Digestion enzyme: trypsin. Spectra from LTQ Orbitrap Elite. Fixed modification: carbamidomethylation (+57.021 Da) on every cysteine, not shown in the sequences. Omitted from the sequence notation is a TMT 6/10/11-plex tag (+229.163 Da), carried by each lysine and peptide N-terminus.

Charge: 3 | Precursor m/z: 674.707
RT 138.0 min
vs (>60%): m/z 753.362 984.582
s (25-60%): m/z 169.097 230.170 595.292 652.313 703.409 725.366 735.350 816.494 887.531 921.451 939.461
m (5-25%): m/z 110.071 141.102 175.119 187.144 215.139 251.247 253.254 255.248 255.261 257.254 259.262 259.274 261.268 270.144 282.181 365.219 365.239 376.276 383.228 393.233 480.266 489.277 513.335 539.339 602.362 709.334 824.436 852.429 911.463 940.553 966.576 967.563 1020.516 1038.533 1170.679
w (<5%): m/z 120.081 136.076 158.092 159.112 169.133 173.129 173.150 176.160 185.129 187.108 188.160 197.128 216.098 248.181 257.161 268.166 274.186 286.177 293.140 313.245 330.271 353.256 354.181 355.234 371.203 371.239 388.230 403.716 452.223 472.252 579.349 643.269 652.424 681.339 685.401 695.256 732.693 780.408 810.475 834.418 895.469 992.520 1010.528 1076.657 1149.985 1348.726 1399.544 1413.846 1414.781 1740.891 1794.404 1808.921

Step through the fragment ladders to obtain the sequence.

Taking the precursor at m/z 674.707 with its charge of 3+, we get a neutral mass of 2021.099 Da.

y series, read from the C-terminus, starting from water plus a proton (19.018):
y1 175.119: +156.101 = R
y2 274.186: +99.067 = V
y3 388.230: +114.044 = N
y4 489.277: +101.047 = T
y5 602.362: +113.085 = L/I
y6 703.409: +101.047 = T
y7 816.494: +113.085 = L/I
y8 887.531: +71.037 = A
y9 984.582: +97.051 = P
y? 1170.679: +186.097 = a gap, perhaps W, or S + V
Remaining mass between the last y ion and MH+: 851.43 = residues not identified by this step

b fragments, read from the N-terminus, starting with one proton (1.007):
b1 393.233: +392.226 = Y with the terminal +229.16
b2 480.266: +87.033 = S
b3 595.292: +115.026 = D
b4 652.313: +57.021 = G
b5 753.362: +101.049 = T
b6 852.429: +99.067 = V
b7 939.461: +87.032 = S
b8 1038.533: +99.072 = V

Peptide: YSDGTVSVPALTITNVR | calculated mass: 2021.100 Da. Caveat: nothing in these steps tells L from I.

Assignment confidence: very strong
Fragment assignments:
m/z 136.076: imm(Y)
m/z 141.102: int PA-CO
m/z 158.092: y1-NH3
m/z 159.112: int VS-CO
m/z 169.097: int PA
m/z 169.133: int VP-CO
m/z 175.119: y1
m/z 185.129: int AL
m/z 187.108: int VS
m/z 187.144: int LT-CO
m/z 197.128: int VP
m/z 215.139: int LT
m/z 216.098: int TN
m/z 230.170: tag ion
m/z 257.161: y2-NH3
m/z 268.166: int VPA
m/z 274.186: y2
m/z 282.181: int PAL
m/z 286.177: int VSV
m/z 365.239: a1
m/z 371.203: y3-NH3
m/z 383.228: int VSVP
m/z 388.230: y3
m/z 393.233: b1
m/z 472.252: y4-NH3
m/z 480.266: b2
m/z 489.277: y4
m/z 595.292: b3
m/z 602.362: y5
m/z 652.313: b4
m/z 685.401: y6-H2O
m/z 703.409: y6
m/z 725.366: a5
m/z 735.350: b5-H2O
m/z 753.362: b5
m/z 816.494: y7
m/z 824.436: a6
m/z 834.418: b6-H2O
m/z 852.429: b6
m/z 887.531: y8
m/z 911.463: a7
m/z 921.451: b7-H2O
m/z 939.461: b7
m/z 966.576: y9-H2O
m/z 967.563: y9-NH3
m/z 984.582: y9
m/z 1010.528: a8
m/z 1020.516: b8-H2O
m/z 1038.533: b8
m/z 1170.679: y11